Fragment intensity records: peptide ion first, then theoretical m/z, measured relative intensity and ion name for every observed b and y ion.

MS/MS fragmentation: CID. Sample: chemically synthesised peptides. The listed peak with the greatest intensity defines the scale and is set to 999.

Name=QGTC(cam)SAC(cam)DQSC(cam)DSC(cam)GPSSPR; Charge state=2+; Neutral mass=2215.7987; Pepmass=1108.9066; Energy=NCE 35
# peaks
359.204: 170 "y3+"
447.166: 10 "b4+"
534.198: 30 "b5+"
543.289: 320 "y5+"
561.719: 30 "y10++"
600.310: 639 "y6+"
605.235: 60 "b6+"
760.341: 420 "y7+"
806.793: 50 "y14++"
842.311: 30 "y15++"
847.373: 999 "y8+"
880.292: 230 "b8+"
885.827: 70 "y16++"
962.400: 420 "y9+"
965.843: 200 "y17++"
1008.351: 40 "b9+"
1016.367: 110 "y18++"
1044.877: 180 "y19++"
1095.383: 50 "b10+"
1122.430: 320 "y10+"
1209.462: 839 "y11+"
1255.414: 40 "b11+"
1337.521: 450 "y12+"
1370.441: 320 "b12+"
1452.548: 480 "y13+"
1457.473: 40 "b13+"
1612.578: 350 "y14+"
1617.503: 30 "b14+"
1674.525: 10 "b15+"
1683.616: 110 "y15+"
1770.648: 40 "y16+"
1771.578: 40 "b16+"
1858.609: 50 "b17+"
1930.678: 40 "y17+"
1945.641: 40 "b18+"

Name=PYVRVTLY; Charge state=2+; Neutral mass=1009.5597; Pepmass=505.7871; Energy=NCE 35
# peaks
182.081: 390 "y1+"
258.650: 20 "b4++"
261.123: 240 "b2+"
295.165: 230 "y2+"
308.184: 70 "b5++"
358.708: 320 "b6++"
360.192: 60 "b3+"
375.729: 10 "y6++"
396.213: 60 "y3+"
415.250: 999 "b7++"
495.281: 40 "y4+"
516.293: 130 "b4+"
615.361: 230 "b5+"
651.382: 180 "y5+"
716.409: 460 "b6+"
750.451: 709 "y6+"
829.493: 879 "b7+"
913.514: 180 "y7+"

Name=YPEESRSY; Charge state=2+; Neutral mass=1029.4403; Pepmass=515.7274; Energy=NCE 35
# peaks
182.081: 20 "y1+"
261.123: 70 "b2+"
269.113: 20 "y2+"
390.166: 40 "b3+"
425.214: 80 "y3+"
434.196: 999 "y7++"
641.289: 110 "y5+"
762.342: 10 "b6+"
770.332: 270 "y6+"
867.384: 90 "y7+"

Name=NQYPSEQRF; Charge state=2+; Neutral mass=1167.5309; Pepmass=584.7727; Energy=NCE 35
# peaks
243.109: 290 "b2+"
322.187: 30 "y2+"
382.190: 30 "y6++"
406.172: 519 "b3+"
450.246: 60 "y3+"
463.722: 80 "y7++"
502.233: 70 "b8++"
527.751: 30 "y8++"
666.321: 30 "y5+"
719.299: 20 "b6+"
763.373: 999 "y6+"
926.437: 440 "y7+"

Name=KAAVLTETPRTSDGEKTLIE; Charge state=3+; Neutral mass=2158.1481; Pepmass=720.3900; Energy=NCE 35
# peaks
242.168: 20 "b5++"
261.145: 50 "y2+"
271.176: 20 "b3+"
370.245: 80 "b4+"
374.229: 10 "y3+"
452.735: 20 "y8++"
456.263: 80 "b9++"
475.276: 20 "y4+"
483.329: 120 "b5+"
496.251: 20 "y9++"
534.314: 80 "b10++"
546.775: 20 "y10++"
584.377: 140 "b6+"
603.371: 50 "y5+"
624.825: 120 "y11++"
628.354: 250 "b12++"
673.352: 90 "y12++"
685.867: 509 "b13++"
713.419: 90 "b7+"
723.875: 30 "y13++"
778.899: 160 "b15++"
788.397: 170 "y14++"
789.435: 330 "y7+"
814.467: 70 "b8+"
838.921: 519 "y15++"
842.947: 430 "b16++"
893.471: 70 "b17++"
895.463: 679 "y16++"
904.462: 40 "y8+"
911.520: 60 "b9+"
944.997: 260 "y17++"
950.013: 340 "b18++"
980.515: 559 "y18++"
1006.555: 190 "b19++"
1016.034: 999 "y19++"
1092.542: 30 "y10+"
1345.696: 20 "y12+"
1370.727: 20 "b13+"

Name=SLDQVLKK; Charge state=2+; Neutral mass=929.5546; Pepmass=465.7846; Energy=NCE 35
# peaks
147.113: 163 "y1+"
201.123: 265 "b2+"
244.184: 102 "y4++"
275.208: 163 "y2+"
308.213: 20 "y5++"
316.150: 163 "b3+"
365.727: 245 "y6++"
388.292: 245 "y3+"
392.732: 61 "b7++"
422.269: 367 "y7++"
444.209: 734 "b4+"
487.360: 204 "y4+"
543.277: 224 "b5+"
615.419: 306 "y5+"
656.361: 143 "b6+"
730.446: 999 "y6+"
784.456: 163 "b7+"

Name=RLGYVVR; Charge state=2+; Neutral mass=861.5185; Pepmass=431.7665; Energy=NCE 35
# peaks
175.119: 490 "y1+"
268.663: 10 "y4++"
270.192: 30 "b2+"
274.187: 30 "y2+"
327.214: 20 "b3+"
344.711: 10 "b6++"
373.256: 30 "y3+"
490.277: 90 "b4+"
536.319: 20 "y4+"
589.346: 609 "b5+"
593.341: 310 "y5+"
688.414: 999 "b6+"
706.425: 420 "y6+"

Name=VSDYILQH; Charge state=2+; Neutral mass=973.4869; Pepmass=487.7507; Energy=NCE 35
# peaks
156.077: 110 "y1+"
187.108: 270 "b2+"
284.135: 170 "y2+"
302.135: 150 "b3+"
337.187: 20 "y5++"
394.701: 50 "y6++"
397.219: 639 "y3+"
438.217: 110 "y7++"
465.198: 290 "b4+"
510.303: 450 "y4+"
578.282: 290 "b5+"
673.367: 370 "y5+"
691.366: 110 "b6+"
788.394: 999 "y6+"
819.425: 70 "b7+"
875.426: 350 "y7+"